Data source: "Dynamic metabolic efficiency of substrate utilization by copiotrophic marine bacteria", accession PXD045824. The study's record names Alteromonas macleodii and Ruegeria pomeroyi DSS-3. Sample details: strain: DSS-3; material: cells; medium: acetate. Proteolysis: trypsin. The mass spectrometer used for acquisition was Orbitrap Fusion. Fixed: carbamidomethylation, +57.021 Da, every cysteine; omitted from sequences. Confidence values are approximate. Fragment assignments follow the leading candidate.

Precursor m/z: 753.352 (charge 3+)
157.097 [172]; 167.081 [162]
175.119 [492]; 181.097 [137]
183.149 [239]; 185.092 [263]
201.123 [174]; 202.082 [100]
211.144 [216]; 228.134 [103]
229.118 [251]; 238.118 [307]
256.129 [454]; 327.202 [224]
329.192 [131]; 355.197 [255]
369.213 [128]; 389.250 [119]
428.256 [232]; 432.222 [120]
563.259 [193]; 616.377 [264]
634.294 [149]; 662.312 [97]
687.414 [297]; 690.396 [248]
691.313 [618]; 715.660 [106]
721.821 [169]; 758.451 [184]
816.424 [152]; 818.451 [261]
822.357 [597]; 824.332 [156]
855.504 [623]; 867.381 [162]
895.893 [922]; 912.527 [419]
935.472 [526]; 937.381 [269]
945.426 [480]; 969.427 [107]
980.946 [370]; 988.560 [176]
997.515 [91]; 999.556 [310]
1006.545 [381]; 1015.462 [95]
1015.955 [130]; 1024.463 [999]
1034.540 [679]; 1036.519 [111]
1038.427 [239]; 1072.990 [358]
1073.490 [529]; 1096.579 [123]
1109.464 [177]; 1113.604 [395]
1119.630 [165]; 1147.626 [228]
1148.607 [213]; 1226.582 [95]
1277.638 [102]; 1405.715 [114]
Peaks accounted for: no ion series assigned
ID: no reliable match